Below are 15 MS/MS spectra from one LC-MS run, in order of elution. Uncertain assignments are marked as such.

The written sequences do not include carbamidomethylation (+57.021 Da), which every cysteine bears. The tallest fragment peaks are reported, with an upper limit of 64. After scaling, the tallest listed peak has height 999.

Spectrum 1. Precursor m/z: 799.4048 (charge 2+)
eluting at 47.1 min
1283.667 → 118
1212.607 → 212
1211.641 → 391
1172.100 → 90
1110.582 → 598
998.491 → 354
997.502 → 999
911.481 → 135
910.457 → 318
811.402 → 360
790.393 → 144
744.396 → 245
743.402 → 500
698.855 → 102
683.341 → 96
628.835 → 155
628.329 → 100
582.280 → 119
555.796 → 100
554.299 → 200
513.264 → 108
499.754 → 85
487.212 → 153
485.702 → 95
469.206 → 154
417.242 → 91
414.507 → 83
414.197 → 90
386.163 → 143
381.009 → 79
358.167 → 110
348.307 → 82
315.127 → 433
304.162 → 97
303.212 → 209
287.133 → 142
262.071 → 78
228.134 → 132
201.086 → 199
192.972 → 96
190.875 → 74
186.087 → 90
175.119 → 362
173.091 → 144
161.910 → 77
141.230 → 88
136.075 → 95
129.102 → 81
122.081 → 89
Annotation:
175.119	y1
304.162	y2
417.242	y3
554.299	y4
683.341	y5
811.402	y6
910.457	y7
997.502	y8
1110.582	y9
555.796	y9++
1211.641	y10
698.855	y12++
201.086	b2
315.127	b3
386.163	b4
487.212	b5
469.206	b5-H2O
582.280	b6-H2O
173.091	a2
287.133	a3
358.167	a4
790.393	parent-NH3++
186.087	int NA
228.134	int VQ
Top candidate: AENATLSVQEHIER via the M+1 peak, probability 0.99

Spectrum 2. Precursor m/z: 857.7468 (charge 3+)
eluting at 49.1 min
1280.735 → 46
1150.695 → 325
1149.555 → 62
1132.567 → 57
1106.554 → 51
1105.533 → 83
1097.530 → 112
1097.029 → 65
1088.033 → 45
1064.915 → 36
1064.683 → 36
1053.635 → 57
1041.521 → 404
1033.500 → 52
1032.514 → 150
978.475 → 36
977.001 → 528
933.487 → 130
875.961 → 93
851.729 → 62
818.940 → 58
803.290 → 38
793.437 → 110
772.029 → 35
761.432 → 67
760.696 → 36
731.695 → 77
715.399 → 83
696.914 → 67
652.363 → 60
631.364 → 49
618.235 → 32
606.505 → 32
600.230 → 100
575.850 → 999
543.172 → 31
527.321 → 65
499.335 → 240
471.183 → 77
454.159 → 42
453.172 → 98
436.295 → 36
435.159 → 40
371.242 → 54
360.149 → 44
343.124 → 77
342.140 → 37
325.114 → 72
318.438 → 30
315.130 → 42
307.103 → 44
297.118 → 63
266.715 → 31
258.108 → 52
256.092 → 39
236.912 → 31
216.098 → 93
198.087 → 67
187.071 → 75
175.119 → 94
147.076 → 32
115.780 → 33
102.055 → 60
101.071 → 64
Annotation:
175.119	y1
371.242	y3
499.335	y4
715.399	y6
1053.635	y9
527.321	y9++
1150.695	y10
575.850	y10++
696.914	y12++
761.432	y13++
818.940	y14++
875.961	y15++
933.487	y16++
977.001	y17++
1041.521	y18++
1105.533	y19++
187.071	b2
618.235	b6
631.364	y11-H2O++
1032.514	y18-H2O++
1097.029	y19-NH3++
256.092	b3-H2O
343.124	b4-H2O
471.183	b5-H2O
600.230	b6-H2O
102.055	a1
851.729	parent-NH3+++
198.087	int SQ-H2O
216.098	int SQ
258.108	int QE
360.149	int GSSQ
652.363	int PPLKTD
101.071	imm. Q
1097.530	y19-NH3++ M+1
Top candidate: EGSSQESDNDELEPPLKTDKPVR via the M+1 peak, probability 0.99

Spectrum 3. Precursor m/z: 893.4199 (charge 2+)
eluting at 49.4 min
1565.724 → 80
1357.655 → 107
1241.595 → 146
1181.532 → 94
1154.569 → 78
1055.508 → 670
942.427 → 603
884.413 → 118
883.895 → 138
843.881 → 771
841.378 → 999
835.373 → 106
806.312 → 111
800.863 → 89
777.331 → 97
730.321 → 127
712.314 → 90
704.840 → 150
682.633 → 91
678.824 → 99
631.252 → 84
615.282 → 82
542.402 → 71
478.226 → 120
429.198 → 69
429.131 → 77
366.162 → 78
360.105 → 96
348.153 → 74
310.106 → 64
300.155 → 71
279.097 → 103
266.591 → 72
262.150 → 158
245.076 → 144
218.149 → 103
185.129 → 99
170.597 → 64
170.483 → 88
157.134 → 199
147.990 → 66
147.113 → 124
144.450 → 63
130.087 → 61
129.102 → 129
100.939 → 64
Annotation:
262.150	y2
478.226	y4
615.282	y5
841.378	y7
942.427	y8
1055.508	y9
1154.569	y10
1241.595	y11
678.824	y12++
800.863	y14++
185.129	b2
300.155	b3
429.198	b4
631.252	b6
730.321	b7
712.314	b7-H2O
157.134	a2
884.413	parent-NH3++
245.076	int DE
360.105	int DED
Top candidate: AIDEDSVLTPEHSESR via the M+1 peak, probability 0.99

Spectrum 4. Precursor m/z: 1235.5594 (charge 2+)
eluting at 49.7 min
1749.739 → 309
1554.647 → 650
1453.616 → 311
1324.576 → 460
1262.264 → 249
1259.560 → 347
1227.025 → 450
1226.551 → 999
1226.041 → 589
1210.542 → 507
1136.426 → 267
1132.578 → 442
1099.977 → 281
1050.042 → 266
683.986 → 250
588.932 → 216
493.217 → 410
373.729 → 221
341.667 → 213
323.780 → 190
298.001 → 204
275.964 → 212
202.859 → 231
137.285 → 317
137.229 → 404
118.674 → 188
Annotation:
493.217	y4
1210.542	y10
1324.576	y11
1453.616	y12
1554.647	y13
1259.560	b12
1749.739	b16
1226.041	parent-H2O++
1226.551	parent-NH3++
Top candidate: TAVGYTQGHTENPTYEQVCTGR via the M+1 peak, probability 0.60 / another sequence or form, probability 0.40

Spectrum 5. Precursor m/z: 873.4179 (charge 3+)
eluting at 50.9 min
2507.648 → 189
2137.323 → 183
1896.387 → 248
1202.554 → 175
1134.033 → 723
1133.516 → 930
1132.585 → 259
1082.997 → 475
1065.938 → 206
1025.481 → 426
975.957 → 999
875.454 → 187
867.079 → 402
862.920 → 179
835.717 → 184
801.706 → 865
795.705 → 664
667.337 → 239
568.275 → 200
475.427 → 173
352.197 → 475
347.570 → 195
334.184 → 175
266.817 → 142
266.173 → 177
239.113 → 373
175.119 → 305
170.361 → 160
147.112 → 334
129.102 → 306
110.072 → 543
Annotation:
147.112	y1
862.920	y15++
975.957	y17++
1025.481	y18++
1082.997	y19++
1133.516	y20++
801.706	y21+++
352.197	b3
568.275	b5
667.337	b6
129.102	y1-H2O
334.184	b3-H2O
867.079	parent-H2O+++
239.113	int TH
110.072	imm. H
Top candidate: LTHTDVPEEDRYGNATVVENTEK via the M+1 peak, probability 0.90

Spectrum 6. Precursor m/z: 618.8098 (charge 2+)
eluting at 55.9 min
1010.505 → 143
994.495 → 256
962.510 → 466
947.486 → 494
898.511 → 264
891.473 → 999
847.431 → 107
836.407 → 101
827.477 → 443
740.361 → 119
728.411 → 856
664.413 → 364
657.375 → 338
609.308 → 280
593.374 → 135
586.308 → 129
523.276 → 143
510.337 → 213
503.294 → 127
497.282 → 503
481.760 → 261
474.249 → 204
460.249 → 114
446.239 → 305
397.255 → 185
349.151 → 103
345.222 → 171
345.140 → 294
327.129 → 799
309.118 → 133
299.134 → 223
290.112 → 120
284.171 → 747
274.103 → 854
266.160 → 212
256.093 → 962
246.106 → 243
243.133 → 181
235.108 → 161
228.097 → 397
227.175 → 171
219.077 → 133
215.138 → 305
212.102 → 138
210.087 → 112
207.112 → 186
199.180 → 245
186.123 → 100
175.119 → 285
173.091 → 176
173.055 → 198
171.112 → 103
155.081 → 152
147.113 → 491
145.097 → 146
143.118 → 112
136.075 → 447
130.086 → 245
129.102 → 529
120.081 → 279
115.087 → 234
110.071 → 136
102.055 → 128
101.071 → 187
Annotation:
147.113	y1
284.171	y2
397.255	y3
510.337	y4
657.375	y5
728.411	y6
891.473	y7
446.239	y7++
962.510	y8
481.760	y8++
173.055	b2
274.103	b3
345.140	b4
129.102	y1-H2O
130.086	y1-NH3
266.160	y2-H2O
593.374	y5-CH4SO
664.413	y6-CH4SO
827.477	y7-CH4SO
898.511	y8-CH4SO
523.276	y9-H2O++
256.093	b3-H2O
327.129	b4-H2O
246.106	a3
586.308	parent-CH4SO++
145.097	int TA-CO
155.081	int TA-H2O
173.091	int TA
199.180	int LL-CO
207.112	int AY-CO
219.077	int AM(+15.99)
227.175	int LL
235.108	int AY
110.071	imm. H
136.075	imm. Y
Top candidate: DGTAYAM(+15.99)LLHK via the M+1 peak, probability 0.99

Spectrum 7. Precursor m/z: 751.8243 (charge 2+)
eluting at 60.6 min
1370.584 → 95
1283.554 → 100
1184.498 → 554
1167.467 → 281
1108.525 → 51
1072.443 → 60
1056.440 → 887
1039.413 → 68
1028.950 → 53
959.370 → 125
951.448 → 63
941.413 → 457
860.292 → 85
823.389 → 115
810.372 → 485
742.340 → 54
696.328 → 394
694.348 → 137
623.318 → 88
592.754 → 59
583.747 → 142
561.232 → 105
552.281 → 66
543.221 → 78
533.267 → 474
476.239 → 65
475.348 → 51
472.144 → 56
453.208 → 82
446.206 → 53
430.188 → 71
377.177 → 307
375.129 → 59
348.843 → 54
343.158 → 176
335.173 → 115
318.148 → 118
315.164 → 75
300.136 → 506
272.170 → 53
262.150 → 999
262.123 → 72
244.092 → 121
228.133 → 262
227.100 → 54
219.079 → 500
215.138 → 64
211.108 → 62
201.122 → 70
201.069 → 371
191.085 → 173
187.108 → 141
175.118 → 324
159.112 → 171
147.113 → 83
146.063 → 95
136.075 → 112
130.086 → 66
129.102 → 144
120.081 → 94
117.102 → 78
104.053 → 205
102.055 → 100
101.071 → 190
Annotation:
175.118	y1
262.150	y2
377.177	y3
533.267	y5
696.328	y6
810.372	y7
941.413	y8
1056.440	y9
1184.498	y10
592.754	y10++
219.079	b2
318.148	b3
446.206	b4
561.232	b5
1039.413	y9-NH3
1167.467	y10-NH3
583.747	y10-H2O++
201.069	b2-H2O
300.136	b3-H2O
543.221	b5-H2O
191.085	a2
159.112	int SV-CO
187.108	int SV
228.133	int VQ
244.092	int QD
315.164	int SVQ
343.158	int VQD
101.071	imm. Q
104.053	imm. M
136.075	imm. Y
Top candidate: MSVQDMNYGVDSR via the M+1 peak, probability 0.99

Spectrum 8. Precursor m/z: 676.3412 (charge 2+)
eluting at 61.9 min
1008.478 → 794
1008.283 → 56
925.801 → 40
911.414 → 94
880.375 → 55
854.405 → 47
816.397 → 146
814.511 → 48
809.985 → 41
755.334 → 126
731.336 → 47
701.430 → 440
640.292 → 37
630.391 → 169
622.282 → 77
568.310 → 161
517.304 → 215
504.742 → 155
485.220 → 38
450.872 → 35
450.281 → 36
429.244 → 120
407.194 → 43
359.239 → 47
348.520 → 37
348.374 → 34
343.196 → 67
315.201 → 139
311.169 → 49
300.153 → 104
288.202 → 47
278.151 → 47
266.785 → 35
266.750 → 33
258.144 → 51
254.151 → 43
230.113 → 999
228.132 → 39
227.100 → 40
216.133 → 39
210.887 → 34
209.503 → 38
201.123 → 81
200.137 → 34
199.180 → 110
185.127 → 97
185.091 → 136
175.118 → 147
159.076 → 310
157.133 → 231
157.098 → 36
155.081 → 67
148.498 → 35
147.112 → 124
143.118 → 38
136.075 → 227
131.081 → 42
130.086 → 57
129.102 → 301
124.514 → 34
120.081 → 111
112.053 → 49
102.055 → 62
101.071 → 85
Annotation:
147.112	y1
278.151	y2
407.194	y3
755.334	y6
854.405	y7
1008.478	y9
504.742	y9++
159.076	b2
230.113	b3
343.196	b4
129.102	y1-H2O
130.086	y1-NH3
131.081	a2
315.201	a4
155.081	int PG
157.098	int GV
157.133	int AL-CO
185.127	int AL
254.151	int PGV
311.169	int PGVG
101.071	imm. Q
102.055	imm. E
136.075	imm. Y
Top candidate: TGALPGVGYQEMK via the M+1 peak, probability 0.99

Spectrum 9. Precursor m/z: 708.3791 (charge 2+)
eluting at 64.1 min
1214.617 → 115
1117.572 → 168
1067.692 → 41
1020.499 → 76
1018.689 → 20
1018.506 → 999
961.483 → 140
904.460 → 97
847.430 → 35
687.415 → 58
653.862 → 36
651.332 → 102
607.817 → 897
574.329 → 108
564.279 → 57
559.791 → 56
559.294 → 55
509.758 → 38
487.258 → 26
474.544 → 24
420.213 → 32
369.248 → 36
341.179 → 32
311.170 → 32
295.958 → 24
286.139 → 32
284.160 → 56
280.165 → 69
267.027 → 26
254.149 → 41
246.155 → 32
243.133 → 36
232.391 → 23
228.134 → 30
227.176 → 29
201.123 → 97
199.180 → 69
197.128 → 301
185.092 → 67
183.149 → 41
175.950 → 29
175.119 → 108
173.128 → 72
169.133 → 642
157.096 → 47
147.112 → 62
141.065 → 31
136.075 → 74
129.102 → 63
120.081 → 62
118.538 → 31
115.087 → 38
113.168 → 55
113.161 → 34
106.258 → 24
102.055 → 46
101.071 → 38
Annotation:
175.119	y1
574.329	y5
687.415	y6
904.460	y8
961.483	y9
1018.506	y10
509.758	y10++
1117.572	y11
559.294	y11++
1214.617	y12
607.817	y12++
651.332	y13++
201.123	b2
280.165	b3-H2O
173.128	a2
129.102	int VG-CO
157.096	int VG
169.133	int PV-CO
185.092	int SP
197.128	int PV
228.134	int IN
254.149	int PVG
284.160	int SPV
311.170	int PVGG
341.179	int SPVG
559.791	y11++ M+1
Top candidate: ISPVGGGCINTALR via the M+1 peak, probability 0.99

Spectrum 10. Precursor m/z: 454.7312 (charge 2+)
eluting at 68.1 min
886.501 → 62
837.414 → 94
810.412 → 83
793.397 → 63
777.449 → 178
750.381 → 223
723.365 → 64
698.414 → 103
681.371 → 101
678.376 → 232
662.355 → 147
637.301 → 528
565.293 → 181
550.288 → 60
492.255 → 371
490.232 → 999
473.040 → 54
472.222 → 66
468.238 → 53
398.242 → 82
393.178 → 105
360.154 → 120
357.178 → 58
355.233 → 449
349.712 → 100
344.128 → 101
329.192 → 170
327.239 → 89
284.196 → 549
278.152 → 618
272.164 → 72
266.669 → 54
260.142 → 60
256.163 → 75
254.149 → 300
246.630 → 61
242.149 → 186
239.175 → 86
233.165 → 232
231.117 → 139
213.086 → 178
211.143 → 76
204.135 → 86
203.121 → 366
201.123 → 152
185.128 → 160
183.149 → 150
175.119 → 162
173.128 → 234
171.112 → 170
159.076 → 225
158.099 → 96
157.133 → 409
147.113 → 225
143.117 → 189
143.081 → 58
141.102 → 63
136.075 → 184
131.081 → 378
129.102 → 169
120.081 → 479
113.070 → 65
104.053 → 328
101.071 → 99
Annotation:
147.113	y1
278.152	y2
393.178	y3
490.232	y4
637.301	y5
750.381	y6
837.414	y7
159.076	b2
129.102	y1-H2O
260.142	y2-H2O
472.222	y4-H2O
254.149	b3-H2O
131.081	a2
344.128	int PDM
360.154	int FPD
104.053	imm. M
120.081	imm. F
Top candidate: ASLFPDMK, probability 0.99

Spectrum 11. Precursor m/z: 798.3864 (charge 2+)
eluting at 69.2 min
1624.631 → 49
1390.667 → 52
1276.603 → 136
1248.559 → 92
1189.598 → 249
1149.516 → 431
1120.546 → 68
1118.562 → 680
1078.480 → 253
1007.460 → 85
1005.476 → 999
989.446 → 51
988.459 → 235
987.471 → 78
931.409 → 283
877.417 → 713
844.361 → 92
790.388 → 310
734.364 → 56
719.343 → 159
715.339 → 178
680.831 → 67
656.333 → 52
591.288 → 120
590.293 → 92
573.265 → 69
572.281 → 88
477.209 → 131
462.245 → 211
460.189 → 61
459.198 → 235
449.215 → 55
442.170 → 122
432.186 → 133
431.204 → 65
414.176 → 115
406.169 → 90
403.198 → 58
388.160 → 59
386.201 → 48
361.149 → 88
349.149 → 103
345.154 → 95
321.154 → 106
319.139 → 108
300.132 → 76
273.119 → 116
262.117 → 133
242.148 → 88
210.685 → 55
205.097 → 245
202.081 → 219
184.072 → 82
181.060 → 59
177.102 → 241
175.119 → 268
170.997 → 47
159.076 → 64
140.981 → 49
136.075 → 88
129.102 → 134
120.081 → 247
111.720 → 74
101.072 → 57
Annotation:
175.119	y1
462.245	y4
591.288	y5
719.343	y6
790.388	y7
877.417	y8
1005.476	y9
1118.562	y10
1189.598	y11
1390.667	y13
205.097	b2
319.139	b3
406.169	b4
477.209	b5
590.293	b6
988.459	y9-NH3
388.160	b4-H2O
459.198	b5-H2O
460.189	b5-NH3
572.281	b6-H2O
573.265	b6-NH3
177.102	a2
449.215	a5
159.076	int SA
184.072	int NS-H2O
202.081	int NS
242.148	int IQ
262.117	int FN
273.119	int NSA
349.149	int FNS
386.201	int NSAI
101.072	imm. Q
120.081	imm. F
Top candidate: GFNSAIQSAQEGMVR via the M+1 peak, probability 0.99

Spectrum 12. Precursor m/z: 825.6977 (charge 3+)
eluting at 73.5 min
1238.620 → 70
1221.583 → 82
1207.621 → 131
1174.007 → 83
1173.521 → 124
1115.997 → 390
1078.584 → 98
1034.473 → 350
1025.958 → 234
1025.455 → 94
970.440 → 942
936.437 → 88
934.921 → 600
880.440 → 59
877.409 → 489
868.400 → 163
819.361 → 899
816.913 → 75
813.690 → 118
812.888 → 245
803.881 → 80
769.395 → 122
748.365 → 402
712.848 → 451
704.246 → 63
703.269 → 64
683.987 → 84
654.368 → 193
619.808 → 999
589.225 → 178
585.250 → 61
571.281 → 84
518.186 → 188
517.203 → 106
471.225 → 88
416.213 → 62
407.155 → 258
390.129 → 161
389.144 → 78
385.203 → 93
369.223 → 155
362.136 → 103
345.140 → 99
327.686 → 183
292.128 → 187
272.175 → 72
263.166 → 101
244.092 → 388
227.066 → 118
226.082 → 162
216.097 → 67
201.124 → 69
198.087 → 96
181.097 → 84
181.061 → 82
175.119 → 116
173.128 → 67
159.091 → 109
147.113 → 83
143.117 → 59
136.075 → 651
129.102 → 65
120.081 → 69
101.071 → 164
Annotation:
175.119	y1
272.175	y2
369.223	y3
263.166	y4++
654.368	y5
327.686	y5++
769.395	y6
385.203	y6++
471.225	y8++
571.281	y10++
1238.620	y11
619.808	y11++
712.848	y12++
748.365	y13++
812.888	y14++
877.409	y15++
934.921	y16++
970.440	y17++
1034.473	y18++
1115.997	y19++
1173.521	y20++
244.092	b2
407.155	b3
1221.583	y11-NH3
803.881	y14-H2O++
868.400	y15-H2O++
1025.455	y18-H2O++
1025.958	y18-NH3++
226.082	b2-H2O
227.066	b2-NH3
389.144	b3-H2O
390.129	b3-NH3
517.203	b4-H2O
518.186	b4-NH3
589.225	b5-NH3
703.269	b6-H2O
704.246	b6-NH3
101.071	a1
216.097	a2
819.361	parent-H2O+++
173.128	int SL-CO
201.124	int SL
292.128	int YQ
585.250	int PSLGDD
136.075	imm. Y
159.091	imm. W
Top candidate: QDYQADEEAWPSLGDDERPPR via the M+1 peak, probability 0.99

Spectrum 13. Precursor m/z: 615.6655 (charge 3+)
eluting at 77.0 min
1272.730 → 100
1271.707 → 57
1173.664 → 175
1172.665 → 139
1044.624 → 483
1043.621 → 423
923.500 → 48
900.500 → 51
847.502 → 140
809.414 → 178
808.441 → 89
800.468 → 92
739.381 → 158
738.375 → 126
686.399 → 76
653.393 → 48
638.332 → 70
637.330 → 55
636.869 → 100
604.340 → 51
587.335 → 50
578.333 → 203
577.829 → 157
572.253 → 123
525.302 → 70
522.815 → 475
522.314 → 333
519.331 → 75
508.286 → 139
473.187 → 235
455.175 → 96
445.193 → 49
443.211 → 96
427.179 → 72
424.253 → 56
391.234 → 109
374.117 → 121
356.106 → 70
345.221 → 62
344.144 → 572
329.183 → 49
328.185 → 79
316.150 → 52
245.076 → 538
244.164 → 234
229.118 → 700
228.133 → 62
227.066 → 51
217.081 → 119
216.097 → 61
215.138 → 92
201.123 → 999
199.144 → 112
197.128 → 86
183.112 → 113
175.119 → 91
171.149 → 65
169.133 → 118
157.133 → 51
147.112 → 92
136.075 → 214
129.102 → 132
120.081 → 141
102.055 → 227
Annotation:
147.112	y1
244.164	y2
391.234	y3
519.331	y4
847.502	y7
424.253	y7++
1043.621	y9
522.314	y9++
1172.665	y10
229.118	b2
344.144	b3
473.187	b4
572.253	b5
129.102	y1-H2O
577.829	y10-H2O++
455.175	b4-H2O
201.123	a2
316.150	a3
445.193	a4
169.133	int PV-CO
171.149	int VV-CO
197.128	int PV
199.144	int VV
216.097	int TN
217.081	int ED-CO
227.066	int ED-H2O
228.133	int NI
245.076	int ED
328.185	int EVV
329.183	int TNI
356.106	int EDE-H2O
374.117	int EDE
443.211	int DEVV
525.302	int PVTNI
653.393	int PVTNIK
102.055	imm. E
120.081	imm. F
522.815	y9++ M+1
578.333	y10-H2O++ M+1
1044.624	y9 M+1
1173.664	y10 M+1
Top candidate: VEDEVVEPVTNIKFPK via the M+2 peak, probability 0.90

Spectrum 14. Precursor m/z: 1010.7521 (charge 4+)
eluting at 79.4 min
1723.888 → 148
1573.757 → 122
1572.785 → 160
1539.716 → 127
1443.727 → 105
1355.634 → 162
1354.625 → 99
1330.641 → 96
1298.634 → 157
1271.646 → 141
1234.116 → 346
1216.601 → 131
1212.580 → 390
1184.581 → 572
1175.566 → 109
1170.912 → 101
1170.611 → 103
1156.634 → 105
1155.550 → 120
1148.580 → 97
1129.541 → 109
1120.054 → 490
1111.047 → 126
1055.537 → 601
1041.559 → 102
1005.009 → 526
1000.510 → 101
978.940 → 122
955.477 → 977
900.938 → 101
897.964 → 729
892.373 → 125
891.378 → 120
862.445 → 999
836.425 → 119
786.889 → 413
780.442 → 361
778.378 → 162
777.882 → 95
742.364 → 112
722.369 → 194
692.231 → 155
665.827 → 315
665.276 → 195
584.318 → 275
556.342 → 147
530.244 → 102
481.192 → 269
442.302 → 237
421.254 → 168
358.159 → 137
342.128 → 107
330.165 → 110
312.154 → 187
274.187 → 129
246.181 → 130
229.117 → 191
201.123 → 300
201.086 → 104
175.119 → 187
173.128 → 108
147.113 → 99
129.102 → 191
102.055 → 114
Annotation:
147.113	y1
246.181	y2
173.128	y3++
442.302	y4
556.342	y5
1156.634	y10
1271.646	y11
1723.888	y15
862.445	y15++
897.964	y16++
955.477	y17++
1005.009	y18++
1055.537	y19++
1120.054	y20++
1184.581	y21++
1234.116	y22++
1298.634	y23++
201.123	b2
330.165	b3
530.244	b5
1216.601	b11
1330.641	b12
665.827	b12++
1443.727	b13
722.369	b13++
1572.785	b14
786.889	b14++
836.425	b15++
900.938	b16++
129.102	y1-H2O
1111.047	y20-H2O++
1175.566	y21-H2O++
312.154	b3-H2O
777.882	b14-H2O++
778.378	b14-NH3++
201.086	int EA
229.117	int EV
358.159	int EVE
102.055	imm. E
Top candidate: LSEAETSLKQENLEVEETVDAPQNLDDKEVENPVVK via the M+1 peak, probability 0.99

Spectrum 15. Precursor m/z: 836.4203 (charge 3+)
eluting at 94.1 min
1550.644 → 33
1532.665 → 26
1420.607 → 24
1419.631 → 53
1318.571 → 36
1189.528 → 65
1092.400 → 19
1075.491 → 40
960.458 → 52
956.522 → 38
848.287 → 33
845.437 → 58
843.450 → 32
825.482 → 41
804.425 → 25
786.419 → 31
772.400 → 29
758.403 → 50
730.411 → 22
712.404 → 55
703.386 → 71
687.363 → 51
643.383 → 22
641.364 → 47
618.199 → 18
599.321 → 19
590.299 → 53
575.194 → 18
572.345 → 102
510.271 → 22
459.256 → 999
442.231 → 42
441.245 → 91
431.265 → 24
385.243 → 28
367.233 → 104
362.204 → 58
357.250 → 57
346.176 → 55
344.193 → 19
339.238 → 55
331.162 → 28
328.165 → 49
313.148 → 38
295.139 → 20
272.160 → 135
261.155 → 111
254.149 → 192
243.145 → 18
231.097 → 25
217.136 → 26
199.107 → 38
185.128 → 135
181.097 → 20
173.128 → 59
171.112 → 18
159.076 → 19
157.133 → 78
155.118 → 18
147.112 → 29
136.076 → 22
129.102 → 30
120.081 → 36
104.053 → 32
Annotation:
147.112	y1
261.155	y2
362.204	y3
459.256	y4
572.345	y5
687.363	y6
758.403	y7
845.437	y8
960.458	y9
1075.491	y10
1189.528	y11
1318.571	y12
1419.631	y13
185.128	b2
272.160	b3
385.243	b4
730.411	b7
129.102	y1-H2O
243.145	y2-H2O
344.193	y3-H2O
441.245	y4-H2O
442.231	y4-NH3
254.149	b3-H2O
367.233	b4-H2O
712.404	b7-H2O
825.482	b8-H2O
956.522	b9-H2O
157.133	a2
357.250	a4
159.076	int AS
171.112	int PT-CO
181.097	int PT-H2O
199.107	int PT
231.097	int TE
295.139	int PTN-H2O
313.148	int PTN
328.165	int PTF-H2O
346.176	int PTF
590.299	int PTFLM
703.386	int PTFLML
104.053	imm. M
120.081	imm. F
Top candidate: IASIPTFLMLTENDDSADIPTNK via the M+1 peak, probability 0.99

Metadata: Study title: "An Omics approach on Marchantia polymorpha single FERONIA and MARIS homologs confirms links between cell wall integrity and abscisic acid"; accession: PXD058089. The sample material stems from Marchantia polymorpha. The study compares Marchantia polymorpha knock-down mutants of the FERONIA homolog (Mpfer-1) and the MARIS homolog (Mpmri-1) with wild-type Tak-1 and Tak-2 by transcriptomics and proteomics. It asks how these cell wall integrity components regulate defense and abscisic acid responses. The sample: run type: fraction series; material: thallus with rhizoids; pooled conditions: Tak-1, Tak-2, Mpfer-1, Mpmri-1; extract: strong cation exchange fractionation; fraction: SCX fraction 6. Protein cleavage by trypsin. Recorded with HCD fragmentation (instrument: Q Exactive Plus).